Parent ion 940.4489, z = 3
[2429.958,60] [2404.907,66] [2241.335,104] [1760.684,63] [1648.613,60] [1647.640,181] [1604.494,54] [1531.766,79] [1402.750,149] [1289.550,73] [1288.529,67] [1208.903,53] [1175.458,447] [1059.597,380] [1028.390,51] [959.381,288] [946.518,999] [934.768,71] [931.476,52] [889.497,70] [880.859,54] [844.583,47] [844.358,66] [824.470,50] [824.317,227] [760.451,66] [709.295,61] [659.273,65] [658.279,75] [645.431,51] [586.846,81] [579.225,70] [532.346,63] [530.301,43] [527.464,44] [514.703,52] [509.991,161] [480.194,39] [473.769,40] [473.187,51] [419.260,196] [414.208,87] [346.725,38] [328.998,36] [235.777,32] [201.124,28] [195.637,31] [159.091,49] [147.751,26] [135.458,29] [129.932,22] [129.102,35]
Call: RAADEDWDSELEDDLLGEDLLSGKK, near certain, 99%
Formula: C119H187N31O48
Calculated monoisotopic mass: 2818.3145 Da
Precursor error: +3.7 ppm
Explained intensity: 78%
Cleavages seen: 15 of 24
Protein: RNA-binding protein 33 (RBM33, Q96EV2)
Protein positions: 33-57
Organism: Homo sapiens
Precursor neutral mass: 2818.325 Da
Ions assigned: 129.102 = y1-H2O+; 159.091 = imm. W; 201.124 = internal LS; 414.208 = b4+; 419.260 = y4+; 473.187 = internal LEDD; 473.769 = y9++; 480.194 = b8++; 514.703 = b9-H2O++; 530.301 = y10++; 532.346 = y5+; 579.225 = b10-H2O++; 586.846 = y11++; 645.431 = y6+; 658.279 = b6+; 709.295 = b12++; 760.451 = y7+; 824.317 = b14++; 844.358 = b7+; 880.859 = b15++; 889.497 = y8+; 934.768 = precursor-NH3+++; 946.518 = y9+; 959.381 = b8+; 1028.390 = b9-H2O+; 1059.597 = y10+; 1175.458 = b10+; 1288.529 = b11+; 1402.750 = y13+; 1531.766 = y14+; 1647.640 = b14+

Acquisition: Taxonomy: Homo sapiens. The protein sample was treated with trypsin for digestion. The peptide ions were fragmented by HCD.